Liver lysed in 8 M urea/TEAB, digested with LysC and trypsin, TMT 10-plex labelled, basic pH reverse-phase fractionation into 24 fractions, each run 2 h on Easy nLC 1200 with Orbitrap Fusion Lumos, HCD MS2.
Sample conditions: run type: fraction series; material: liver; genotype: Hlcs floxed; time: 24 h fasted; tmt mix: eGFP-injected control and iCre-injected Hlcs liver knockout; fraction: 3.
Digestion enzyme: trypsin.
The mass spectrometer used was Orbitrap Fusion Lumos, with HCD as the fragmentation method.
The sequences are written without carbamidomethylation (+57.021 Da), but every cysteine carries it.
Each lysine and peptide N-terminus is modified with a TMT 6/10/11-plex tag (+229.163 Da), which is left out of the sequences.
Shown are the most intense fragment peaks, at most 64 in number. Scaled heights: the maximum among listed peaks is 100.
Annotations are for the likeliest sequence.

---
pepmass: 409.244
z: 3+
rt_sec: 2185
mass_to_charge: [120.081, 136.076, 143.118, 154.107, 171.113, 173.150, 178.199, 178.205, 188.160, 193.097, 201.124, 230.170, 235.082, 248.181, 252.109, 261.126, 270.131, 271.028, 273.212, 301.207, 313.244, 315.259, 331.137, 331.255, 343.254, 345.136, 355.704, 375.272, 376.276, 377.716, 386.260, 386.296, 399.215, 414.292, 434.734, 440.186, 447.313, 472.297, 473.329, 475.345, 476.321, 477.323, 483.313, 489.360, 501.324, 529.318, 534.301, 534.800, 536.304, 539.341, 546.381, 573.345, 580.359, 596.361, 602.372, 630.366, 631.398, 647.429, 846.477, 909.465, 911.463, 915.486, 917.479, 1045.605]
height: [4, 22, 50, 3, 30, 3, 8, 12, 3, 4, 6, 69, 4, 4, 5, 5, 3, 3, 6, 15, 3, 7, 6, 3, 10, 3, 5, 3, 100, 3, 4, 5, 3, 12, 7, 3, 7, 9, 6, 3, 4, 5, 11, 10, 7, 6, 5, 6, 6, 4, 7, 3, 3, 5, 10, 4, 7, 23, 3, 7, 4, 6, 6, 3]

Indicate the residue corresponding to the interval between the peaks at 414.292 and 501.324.
The spacing of 87.032 matches serine (S), whose residue mass is 87.032.

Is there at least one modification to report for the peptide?
No, nothing to report.

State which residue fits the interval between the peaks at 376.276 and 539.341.
Peak-to-peak difference 163.065; matches tyrosine (Y), residue mass 163.063.

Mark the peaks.
Imm-Y (136.076); tag ion (230.170); a1 (273.212); b1 (301.207); y1 (376.276); a2 (386.296); b2 (414.292); a3 (473.329); b3-H2O (483.313); b3 (501.324); y2 (539.341); y3 (596.361); a4 (602.372); b4 (630.366)

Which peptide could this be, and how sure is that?
AISEGYK, confident, 99%

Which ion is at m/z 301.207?
The signal at m/z 301.207 corresponds to b1, namely the first residue (A), charge 1+.

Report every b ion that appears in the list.
b1, b2, b3 and b4.

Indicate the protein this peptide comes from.
Cytidine deaminase (Cda, P56389), residues 74 to 80.